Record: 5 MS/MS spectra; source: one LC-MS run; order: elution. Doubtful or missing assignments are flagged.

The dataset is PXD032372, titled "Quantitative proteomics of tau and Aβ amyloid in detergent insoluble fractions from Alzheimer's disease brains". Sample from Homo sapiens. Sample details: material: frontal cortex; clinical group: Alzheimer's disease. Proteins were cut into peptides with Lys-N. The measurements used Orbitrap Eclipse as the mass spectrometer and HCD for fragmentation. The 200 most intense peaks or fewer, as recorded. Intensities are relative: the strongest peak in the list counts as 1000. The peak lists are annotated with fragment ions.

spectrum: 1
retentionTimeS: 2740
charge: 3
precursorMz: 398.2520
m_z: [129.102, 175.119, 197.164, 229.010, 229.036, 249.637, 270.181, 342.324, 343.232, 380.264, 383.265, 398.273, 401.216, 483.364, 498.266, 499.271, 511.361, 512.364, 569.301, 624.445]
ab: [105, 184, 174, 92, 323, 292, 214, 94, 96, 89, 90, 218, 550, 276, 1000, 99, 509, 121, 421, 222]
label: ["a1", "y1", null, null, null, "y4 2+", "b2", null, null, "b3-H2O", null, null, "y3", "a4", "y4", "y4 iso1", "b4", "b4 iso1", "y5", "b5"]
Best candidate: [Formyl]-KIKIIAPPER (65%); or K[Formyl]IKIIAPPER (10%); or KIK[Formyl]IIAPPER (10%); or something else (15%)
Same sequence; the site is what is uncertain.

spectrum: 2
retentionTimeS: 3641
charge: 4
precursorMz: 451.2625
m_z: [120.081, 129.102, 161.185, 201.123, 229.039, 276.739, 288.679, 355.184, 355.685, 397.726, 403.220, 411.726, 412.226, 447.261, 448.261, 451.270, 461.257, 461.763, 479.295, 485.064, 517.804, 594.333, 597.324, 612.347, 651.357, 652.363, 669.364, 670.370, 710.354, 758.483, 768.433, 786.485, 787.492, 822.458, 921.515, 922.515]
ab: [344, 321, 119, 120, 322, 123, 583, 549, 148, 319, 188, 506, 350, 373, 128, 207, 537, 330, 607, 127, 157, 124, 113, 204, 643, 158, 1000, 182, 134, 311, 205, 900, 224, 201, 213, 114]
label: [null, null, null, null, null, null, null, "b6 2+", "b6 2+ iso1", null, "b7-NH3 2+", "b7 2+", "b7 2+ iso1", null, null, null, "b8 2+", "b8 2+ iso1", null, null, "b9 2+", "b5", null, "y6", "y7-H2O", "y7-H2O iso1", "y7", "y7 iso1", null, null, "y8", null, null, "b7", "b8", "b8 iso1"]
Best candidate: KSQIHDIVLVGGST[Dehydrated]RIP (20%); or KSQIHDIVLVGGS[Dehydrated]TRIP (20%); or something else (60%)
Same sequence; the site is what is uncertain.

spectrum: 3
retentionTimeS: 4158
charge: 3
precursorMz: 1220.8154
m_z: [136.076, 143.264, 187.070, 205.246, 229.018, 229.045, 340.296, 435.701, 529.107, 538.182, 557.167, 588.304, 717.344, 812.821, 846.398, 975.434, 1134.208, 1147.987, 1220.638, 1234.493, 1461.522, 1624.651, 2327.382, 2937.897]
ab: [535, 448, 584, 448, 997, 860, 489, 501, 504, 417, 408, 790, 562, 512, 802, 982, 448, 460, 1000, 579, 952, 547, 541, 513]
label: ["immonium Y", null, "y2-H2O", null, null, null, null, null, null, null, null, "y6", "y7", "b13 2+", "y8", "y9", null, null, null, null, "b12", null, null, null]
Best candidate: KEEIQDEEDDDDYVEEGEEEEEEEEGGLRGE via the M+2 peak (60%); or something else (40%)

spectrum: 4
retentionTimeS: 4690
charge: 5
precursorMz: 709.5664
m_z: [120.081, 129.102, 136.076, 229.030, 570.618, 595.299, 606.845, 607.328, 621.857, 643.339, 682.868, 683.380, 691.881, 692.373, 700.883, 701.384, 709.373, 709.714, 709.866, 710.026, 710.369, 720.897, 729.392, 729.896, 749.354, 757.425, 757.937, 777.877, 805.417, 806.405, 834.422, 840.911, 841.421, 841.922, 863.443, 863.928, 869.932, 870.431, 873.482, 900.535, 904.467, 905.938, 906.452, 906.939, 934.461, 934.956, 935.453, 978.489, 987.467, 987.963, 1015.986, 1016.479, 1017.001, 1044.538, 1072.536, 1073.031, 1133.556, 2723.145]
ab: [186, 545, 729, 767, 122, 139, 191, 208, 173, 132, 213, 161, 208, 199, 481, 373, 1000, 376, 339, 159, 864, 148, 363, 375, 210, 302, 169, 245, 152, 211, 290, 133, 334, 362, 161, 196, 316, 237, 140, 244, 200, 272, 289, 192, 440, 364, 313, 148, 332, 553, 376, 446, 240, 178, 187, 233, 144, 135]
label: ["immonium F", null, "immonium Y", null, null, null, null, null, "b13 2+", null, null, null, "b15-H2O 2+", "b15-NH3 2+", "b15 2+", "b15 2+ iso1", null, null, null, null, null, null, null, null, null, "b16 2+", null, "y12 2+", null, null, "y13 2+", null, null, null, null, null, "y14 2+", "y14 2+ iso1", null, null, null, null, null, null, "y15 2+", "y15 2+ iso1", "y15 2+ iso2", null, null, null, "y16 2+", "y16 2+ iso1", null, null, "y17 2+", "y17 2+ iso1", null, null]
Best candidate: KGLFRAAVPSGASTGIYEALELRDNDK[Carbamidomethyl]TRYMG (10%); or KGLFRAAVPSGASTGIYEALELRDND[Carbamidomethyl]KTRYMG (10%); or KGLFRAAVPSGASTGIYEALELRD[Carbamidomethyl]NDKTRYMG (10%); or KGLFRAAVPSGASTGIYEALE[Carbamidomethyl]LRDNDKTRYMG (5%); or something else (65%)
Same sequence; the site is what is uncertain.

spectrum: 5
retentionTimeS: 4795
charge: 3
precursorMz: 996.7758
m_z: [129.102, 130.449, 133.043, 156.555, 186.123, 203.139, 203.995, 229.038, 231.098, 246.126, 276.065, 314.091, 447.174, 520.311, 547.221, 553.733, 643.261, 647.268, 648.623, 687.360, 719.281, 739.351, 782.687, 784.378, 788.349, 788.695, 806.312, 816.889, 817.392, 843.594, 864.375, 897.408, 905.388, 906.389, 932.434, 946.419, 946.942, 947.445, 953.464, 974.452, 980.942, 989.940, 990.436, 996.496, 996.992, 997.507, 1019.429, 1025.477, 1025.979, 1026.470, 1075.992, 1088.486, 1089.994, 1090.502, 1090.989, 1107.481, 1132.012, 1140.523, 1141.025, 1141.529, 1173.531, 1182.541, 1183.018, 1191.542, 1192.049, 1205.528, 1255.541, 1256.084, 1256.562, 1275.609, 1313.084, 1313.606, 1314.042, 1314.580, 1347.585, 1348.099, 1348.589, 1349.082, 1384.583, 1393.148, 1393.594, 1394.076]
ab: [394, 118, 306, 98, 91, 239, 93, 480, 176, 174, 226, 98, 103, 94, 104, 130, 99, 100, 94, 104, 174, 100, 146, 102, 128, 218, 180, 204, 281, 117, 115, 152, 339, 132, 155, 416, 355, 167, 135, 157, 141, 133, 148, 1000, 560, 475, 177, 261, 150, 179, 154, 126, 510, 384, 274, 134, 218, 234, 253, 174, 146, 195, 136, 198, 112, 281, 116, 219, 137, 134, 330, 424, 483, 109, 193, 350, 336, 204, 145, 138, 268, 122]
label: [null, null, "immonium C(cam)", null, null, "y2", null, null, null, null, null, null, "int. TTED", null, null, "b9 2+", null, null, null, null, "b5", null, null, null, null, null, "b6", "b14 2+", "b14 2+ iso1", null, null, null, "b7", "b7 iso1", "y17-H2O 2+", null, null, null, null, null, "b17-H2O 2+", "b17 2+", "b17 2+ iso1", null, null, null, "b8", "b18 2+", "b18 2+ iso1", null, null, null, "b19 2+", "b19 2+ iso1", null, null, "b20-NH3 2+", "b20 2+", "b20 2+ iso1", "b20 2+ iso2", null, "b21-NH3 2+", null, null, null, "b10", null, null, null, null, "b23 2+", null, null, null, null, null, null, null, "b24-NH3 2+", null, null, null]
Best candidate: KC[Carbamidomethyl]DEWSVNSVGKIEC[Carbamidomethyl]VSAETTEDC[Carbamidomethyl]IA via the M+1 peak (99%)